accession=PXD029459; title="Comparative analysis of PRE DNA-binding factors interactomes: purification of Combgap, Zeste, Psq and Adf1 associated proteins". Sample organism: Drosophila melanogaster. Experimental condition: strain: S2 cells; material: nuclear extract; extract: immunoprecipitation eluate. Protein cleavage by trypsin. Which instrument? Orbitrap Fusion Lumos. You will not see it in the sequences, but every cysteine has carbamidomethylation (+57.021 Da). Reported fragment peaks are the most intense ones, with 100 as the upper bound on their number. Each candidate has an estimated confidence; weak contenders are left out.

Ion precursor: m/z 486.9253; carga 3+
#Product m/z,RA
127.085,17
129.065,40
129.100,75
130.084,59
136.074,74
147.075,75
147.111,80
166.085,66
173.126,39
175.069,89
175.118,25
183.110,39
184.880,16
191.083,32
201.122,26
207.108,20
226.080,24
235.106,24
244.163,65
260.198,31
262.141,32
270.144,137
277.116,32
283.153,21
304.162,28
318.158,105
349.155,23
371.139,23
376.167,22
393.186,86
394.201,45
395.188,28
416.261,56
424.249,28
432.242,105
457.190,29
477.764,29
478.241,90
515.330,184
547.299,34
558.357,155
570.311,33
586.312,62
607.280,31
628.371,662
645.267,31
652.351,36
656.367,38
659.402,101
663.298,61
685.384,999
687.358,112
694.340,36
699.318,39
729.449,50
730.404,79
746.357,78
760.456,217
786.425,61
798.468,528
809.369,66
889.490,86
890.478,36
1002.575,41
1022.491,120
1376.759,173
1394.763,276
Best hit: M(ox)ATHLETTANLLK [99%]
Modified residues: oxidation on M1; Precursor mass error: -0.5 ppm; Intensity explained: 19%; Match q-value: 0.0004; Taxon: Drosophila melanogaster
Peak assignments:
mz,ion
129.100,y1-H2O+
130.084,y1-NH3+
147.111,y1+
191.083,a2+
244.163,y4++
260.198,y2+
393.186,b4-CH4SO+
457.190,b4+
558.357,y5+
570.311,y10++
656.367,y12++
659.402,y6+
699.318,b6+
760.456,y7+
889.490,y8+
1002.575,y9+